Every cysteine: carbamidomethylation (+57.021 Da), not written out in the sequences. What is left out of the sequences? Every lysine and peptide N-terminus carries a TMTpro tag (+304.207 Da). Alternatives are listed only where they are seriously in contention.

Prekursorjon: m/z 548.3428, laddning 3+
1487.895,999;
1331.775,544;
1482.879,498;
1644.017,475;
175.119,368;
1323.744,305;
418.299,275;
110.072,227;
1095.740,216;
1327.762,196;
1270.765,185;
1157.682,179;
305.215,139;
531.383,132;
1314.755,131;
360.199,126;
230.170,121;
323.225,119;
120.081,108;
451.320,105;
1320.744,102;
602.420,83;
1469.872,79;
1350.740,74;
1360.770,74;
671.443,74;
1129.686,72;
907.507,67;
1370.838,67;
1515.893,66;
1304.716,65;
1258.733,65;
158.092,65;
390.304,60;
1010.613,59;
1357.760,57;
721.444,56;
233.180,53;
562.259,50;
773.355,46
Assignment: KGESFLVVR
Estimated probability: 90%
Chemical formula: C63[13C]14H129N15[15N]4O19; Calculated mass: 1642.0063 Da; Intensity explained: 17%; From protein: Titin (TTN, A0A9F5I8Y1); Observed mass: 1642.007 Da; Order taken from the database: K1-S4
Peak annotations: 120.081 immonium F | 158.092 y1-NH3 | 175.119 y1 | 305.215 intact tag | 1010.613 b4 | 1129.686 a5 | 1157.682 b5 | 1270.765 b6

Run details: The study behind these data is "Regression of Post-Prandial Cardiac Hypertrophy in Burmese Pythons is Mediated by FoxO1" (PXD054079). Material from Python bivittatus was analysed. Sample conditions: material: heart ventricle tissue; mixed: pooled feeding timepoints (TMT multiplex). Proteins were subjected to digestion with trypsin. The mass spectrometer was Q Exactive HF-X. These are deconvoluted peaks, so an ion of higher charge, the precursor included, can appear at its 1+ m/z.